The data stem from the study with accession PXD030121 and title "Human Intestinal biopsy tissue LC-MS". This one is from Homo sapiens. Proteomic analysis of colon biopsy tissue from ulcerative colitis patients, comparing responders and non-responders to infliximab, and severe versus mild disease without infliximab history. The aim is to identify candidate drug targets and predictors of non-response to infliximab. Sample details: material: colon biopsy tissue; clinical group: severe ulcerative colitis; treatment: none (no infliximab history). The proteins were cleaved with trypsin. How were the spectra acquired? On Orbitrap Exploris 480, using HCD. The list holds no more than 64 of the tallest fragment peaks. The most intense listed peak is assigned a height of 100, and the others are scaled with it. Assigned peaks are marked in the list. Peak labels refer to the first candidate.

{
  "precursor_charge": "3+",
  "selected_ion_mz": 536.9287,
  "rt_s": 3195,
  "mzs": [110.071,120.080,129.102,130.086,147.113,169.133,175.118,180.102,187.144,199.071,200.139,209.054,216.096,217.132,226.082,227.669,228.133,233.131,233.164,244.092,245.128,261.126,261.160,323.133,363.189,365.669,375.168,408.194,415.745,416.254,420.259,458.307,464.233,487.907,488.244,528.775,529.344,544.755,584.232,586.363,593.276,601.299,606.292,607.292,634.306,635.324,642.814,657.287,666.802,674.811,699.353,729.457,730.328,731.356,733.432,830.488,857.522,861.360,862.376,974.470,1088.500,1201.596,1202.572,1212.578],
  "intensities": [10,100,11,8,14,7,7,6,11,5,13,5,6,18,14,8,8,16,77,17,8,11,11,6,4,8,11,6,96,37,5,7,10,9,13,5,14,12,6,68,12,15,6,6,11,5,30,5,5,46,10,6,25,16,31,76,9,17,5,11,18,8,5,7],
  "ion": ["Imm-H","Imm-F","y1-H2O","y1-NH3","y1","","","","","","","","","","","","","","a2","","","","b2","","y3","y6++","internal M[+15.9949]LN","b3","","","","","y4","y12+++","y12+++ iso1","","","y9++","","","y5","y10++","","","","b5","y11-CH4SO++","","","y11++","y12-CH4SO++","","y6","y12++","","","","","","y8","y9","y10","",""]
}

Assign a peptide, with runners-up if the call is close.
FIM[+15.9949]LNLMHETTDK [99%]
Likely also present: ENPFGIQIR/2 at m/z 537.29, with 175.118 is y1 | 244.092 is b2 | 529.344 is y4 | 586.363 is y5 | 733.432 is y6 | 830.488 is y7